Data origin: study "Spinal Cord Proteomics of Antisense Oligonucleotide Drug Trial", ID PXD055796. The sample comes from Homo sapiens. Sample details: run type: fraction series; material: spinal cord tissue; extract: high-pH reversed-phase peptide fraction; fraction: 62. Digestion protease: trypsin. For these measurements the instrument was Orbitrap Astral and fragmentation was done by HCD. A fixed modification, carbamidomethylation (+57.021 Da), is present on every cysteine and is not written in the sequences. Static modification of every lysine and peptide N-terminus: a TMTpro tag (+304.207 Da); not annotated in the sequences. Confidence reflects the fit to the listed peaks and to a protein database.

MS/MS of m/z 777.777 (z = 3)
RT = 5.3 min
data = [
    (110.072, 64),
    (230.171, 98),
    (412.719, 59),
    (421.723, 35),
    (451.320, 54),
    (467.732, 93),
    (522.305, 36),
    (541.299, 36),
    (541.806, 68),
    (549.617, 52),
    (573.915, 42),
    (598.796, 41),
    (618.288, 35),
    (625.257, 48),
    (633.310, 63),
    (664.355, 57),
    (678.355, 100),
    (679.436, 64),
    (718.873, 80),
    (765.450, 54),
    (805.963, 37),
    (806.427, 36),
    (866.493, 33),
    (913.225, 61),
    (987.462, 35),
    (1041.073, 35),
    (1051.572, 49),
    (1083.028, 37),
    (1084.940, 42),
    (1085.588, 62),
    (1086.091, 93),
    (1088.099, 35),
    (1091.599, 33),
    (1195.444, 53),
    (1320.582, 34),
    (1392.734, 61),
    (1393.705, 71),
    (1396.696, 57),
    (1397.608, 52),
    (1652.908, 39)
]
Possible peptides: {"KN(+0.98)DDGDTVVVVEK": "30%"}
Peak labels:
* 451.32 = y1
* 679.44 = y3
* 541.81 = b4++
* 678.36 = b7++
* 1652.91 = b10